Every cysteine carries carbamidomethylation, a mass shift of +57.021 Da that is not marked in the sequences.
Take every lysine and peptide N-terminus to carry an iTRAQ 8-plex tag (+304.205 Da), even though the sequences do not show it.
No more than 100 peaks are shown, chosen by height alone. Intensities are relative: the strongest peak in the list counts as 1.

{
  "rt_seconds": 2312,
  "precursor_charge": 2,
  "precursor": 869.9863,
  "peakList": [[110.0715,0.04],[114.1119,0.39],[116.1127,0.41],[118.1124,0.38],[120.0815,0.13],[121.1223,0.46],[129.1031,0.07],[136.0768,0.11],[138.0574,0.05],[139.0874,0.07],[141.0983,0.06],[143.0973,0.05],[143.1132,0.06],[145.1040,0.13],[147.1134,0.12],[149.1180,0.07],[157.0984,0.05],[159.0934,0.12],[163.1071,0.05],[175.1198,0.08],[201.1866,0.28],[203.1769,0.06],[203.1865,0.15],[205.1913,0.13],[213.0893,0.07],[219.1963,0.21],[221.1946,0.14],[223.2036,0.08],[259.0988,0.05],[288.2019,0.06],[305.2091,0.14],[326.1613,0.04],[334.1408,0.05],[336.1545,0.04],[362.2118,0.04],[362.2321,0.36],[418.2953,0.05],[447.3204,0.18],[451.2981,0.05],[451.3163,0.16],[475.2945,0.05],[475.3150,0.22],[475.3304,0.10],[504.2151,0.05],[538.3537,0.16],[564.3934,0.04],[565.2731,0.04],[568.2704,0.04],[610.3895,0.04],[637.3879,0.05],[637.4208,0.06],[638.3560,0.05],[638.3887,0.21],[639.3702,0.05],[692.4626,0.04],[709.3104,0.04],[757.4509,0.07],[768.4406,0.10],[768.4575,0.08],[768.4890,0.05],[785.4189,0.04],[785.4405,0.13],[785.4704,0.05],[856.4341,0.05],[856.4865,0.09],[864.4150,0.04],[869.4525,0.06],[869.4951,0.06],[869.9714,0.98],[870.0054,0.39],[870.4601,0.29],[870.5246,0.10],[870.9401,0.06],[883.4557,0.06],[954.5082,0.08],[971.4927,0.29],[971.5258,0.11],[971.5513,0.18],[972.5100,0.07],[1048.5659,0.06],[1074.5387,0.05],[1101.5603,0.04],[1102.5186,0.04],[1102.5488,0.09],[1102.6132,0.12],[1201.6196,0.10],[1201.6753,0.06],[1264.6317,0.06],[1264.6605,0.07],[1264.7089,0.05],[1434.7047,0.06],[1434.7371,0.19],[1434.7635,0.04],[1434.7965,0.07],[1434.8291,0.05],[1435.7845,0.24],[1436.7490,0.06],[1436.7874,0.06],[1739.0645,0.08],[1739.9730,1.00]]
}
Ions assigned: 451.3163 is y1 +K; 538.3537 is y2 +S; 637.4208 is y3 +V; 768.4575 is y4 +M; 954.5082 is y6 +AD; 1264.6605 is y8 +YF; 362.2321 is b1 +G; 475.3150 is b2 +I; 638.3887 is b3 +Y; 785.4405 is b4 +F; 856.4865 is b5 +A; 971.5258 is b6 +D; 1102.5488 is b7 +M; 1201.6196 is b8 +V; 447.3204 is a2; 610.3895 is a3; 757.4509 is a4; 334.1408 is internal-FAD; 136.0768 is immonium Y; 114.1119 is reporter ion; 116.1127 is reporter ion; 118.1124 is reporter ion; 121.1223 is reporter ion
Candidates:
#1 GIYFADMVSK: highly likely
PTMs: only the fixed ones
Calculated monoisotopic mass: 1737.9585 Da
Matched intensity: 32%
Bonds covered: 9 of 9
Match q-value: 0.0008
Residues whose order the peaks leave open: none

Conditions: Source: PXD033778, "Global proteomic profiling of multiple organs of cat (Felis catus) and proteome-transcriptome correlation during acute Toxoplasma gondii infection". Sample source (organism): Felis catus. Experimental condition: time: 7 days post-infection. Proteins were digested with trypsin. The mass spectrometer was TripleTOF 5600.